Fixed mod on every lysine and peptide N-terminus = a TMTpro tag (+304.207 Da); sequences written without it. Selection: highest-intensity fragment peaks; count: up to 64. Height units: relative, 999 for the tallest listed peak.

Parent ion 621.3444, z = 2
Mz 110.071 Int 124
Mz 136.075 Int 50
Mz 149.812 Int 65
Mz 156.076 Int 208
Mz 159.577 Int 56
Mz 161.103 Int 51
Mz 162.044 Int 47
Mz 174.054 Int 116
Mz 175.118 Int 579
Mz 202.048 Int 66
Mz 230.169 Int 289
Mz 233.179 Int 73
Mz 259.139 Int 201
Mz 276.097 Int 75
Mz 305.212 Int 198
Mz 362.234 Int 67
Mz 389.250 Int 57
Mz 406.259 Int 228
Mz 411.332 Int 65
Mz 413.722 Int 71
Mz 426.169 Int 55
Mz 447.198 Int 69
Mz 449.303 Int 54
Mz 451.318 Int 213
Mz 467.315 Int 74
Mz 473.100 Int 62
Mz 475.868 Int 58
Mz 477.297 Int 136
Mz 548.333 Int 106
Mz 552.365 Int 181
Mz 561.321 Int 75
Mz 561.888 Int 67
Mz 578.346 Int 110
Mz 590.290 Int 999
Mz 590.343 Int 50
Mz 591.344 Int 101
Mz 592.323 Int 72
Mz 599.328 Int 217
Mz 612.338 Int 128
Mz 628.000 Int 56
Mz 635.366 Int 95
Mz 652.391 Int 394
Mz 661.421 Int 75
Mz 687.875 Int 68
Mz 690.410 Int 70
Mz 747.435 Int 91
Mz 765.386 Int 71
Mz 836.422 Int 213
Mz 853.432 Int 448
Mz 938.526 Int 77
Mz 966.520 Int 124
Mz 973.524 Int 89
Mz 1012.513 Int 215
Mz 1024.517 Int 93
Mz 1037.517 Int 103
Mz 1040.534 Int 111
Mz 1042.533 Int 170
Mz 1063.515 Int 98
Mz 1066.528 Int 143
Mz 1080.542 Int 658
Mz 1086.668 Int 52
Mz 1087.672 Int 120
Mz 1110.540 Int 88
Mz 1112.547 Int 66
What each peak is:
175.118	y1 +R
389.250	y3 +LT
765.386	y6 +TGW(diox)
836.422	y7 +A
406.259	b1 +T
477.297	b2 +A
578.346	b3 +T
635.366	b4 +G
853.432	b5 +W(diox)
966.520	b6 +L
259.139	y2-NH3
590.290	y4-NH3
449.303	a2
938.526	a6
612.338	parent-H2O++
305.212	whole tag
Peptide call: TATGW(diox)LTR [0.90]
Monoisotopic mass: 1240.6736 Da
Precursor error: +0.5 ppm
Intensity explained: 40%
Taxon: Mus musculus

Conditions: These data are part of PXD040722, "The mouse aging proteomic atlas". Species sampled: Mus musculus. Experimental condition: strain: C57BL/6J; genotype: wild type; mixed in run: ages 6, 15, 24 and 30 months. The protease used was trypsin. The experiment used Orbitrap Fusion Lumos as its mass spectrometer.